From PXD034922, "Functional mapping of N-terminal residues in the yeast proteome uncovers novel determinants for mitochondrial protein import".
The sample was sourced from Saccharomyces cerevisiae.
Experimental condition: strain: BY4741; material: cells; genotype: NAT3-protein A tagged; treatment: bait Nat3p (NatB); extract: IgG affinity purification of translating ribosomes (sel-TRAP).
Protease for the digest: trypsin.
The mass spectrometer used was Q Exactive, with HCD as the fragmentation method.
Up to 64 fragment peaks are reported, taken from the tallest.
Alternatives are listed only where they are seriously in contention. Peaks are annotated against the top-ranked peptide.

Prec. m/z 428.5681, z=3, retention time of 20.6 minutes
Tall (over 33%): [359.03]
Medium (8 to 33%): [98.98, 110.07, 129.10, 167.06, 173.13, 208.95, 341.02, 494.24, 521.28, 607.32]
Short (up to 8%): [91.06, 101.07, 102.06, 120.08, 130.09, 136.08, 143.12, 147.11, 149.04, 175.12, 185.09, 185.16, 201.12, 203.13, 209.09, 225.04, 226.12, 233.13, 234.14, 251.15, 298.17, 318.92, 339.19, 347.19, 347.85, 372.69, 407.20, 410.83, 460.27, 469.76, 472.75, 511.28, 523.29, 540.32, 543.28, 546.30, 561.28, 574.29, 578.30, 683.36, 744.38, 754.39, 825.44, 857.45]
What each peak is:
| m/z | ion |
|---|---|
| 175.12 | y1 |
| 407.20 | y3 |
| 494.24 | y4 |
| 607.32 | y5 |
| 744.38 | y6 |
| 372.69 | y6^2 |
| 857.45 | y7 |
| 472.75 | y8^2 |
| 521.28 | y9^2 |
| 578.30 | y10^2 |
| 540.32 | b5 |
| 339.19 | b6^2 |
| 226.12 | b2-NH3 |
| 523.29 | b5-NH3 |
| 298.17 | internal-PSL |
| 110.07 | immonium H |
Peptide: KNPSLHLSMTR (prob. 0.99)
Calculated monoisotopic mass: 1282.6816 Da | Precursor mass error: +0.7 ppm | Share of listed intensity explained: 24% | Bond coverage: 9 of 10 | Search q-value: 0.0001 | From protein: Nucleolar protein 4 (NOP4, P37838) | Position in protein: 453-463 | Taxon: Saccharomyces cerevisiae | Precursor neutral mass: 1282.682 Da